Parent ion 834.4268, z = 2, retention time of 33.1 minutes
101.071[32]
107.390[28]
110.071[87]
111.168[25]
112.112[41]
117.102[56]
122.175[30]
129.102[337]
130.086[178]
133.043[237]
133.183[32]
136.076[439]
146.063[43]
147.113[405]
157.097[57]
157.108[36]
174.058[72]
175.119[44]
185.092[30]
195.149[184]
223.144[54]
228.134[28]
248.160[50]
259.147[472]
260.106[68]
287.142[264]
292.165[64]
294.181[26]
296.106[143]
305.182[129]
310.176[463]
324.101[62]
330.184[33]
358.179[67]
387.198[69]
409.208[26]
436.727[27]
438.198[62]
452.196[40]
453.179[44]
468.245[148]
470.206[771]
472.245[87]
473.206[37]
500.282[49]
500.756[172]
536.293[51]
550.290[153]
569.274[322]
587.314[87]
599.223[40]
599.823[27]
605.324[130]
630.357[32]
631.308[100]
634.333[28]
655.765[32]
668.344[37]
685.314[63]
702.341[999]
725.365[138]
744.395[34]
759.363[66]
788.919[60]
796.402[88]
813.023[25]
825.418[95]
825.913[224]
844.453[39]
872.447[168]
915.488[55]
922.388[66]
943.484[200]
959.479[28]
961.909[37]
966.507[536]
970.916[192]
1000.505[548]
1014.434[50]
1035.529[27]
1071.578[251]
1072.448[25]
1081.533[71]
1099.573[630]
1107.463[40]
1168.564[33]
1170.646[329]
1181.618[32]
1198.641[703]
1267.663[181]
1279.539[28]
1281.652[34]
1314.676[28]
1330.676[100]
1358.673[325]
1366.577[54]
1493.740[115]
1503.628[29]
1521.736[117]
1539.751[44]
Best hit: RTELSN[+0.9840]GLAGVVC[+57.0215]YK [99%]
Mods: deamidation on N6 and carbamidomethylation on C13 | Molecular formula: C71H118N20O24S | Calculated mass: 1666.8349 Da | Precursor mass error: +2.5 ppm | Bonds covered: 12 of 14 | Protein: Complement factor I (Cfi, Q61129) | Protein's organism: Mus musculus | Observed mass: 1666.839 Da
Assignments: 129.10 is y1-H2O, 130.09 is y1-NH3, 133.04 is Imm-C(cam), 136.08 is Imm-Y, 147.11 is y1, 157.10 is int. GV, 228.13 is int. AGV, 260.11 is int. VC[+57.0215], 292.17 is y2-H2O, 296.11 is int. C[+57.0215]Y-CO, 310.18 is y2, 324.10 is int. C[+57.0215]Y, 387.20 is b3, 436.73 is b8++, 452.20 is y3-H2O, 453.18 is y3-NH3, 470.21 is y3, 472.25 is b9++, 500.28 is b4, 500.76 is b10++, 550.29 is b11++, 569.27 is y4, 587.31 is b5, 599.82 is b12++, 668.34 is y5, 685.31 is b6-NH3, 702.34 is b6, 725.37 is y6, 759.36 is b7, 796.40 is y7, 825.42 is parent-H2O++, 825.91 is parent-NH3++, 844.45 is a8, 872.45 is b8, 915.49 is a9, 943.48 is b9, 966.51 is y9, 1000.51 is b10, 1071.58 is a11, 1081.53 is y10, 1099.57 is b11, 1168.56 is y11, 1170.65 is a12, 1181.62 is b12-NH3, 1198.64 is b12, 1281.65 is y12, 1330.68 is a13, 1358.67 is b13, 1493.74 is y14-H2O, 1521.74 is b14

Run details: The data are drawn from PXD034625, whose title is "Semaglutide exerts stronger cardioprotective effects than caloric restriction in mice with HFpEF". In terms of species, the sample is from Mus musculus. The sample: material: blood plasma. Cleaved with trypsin. Fragmented by HCD.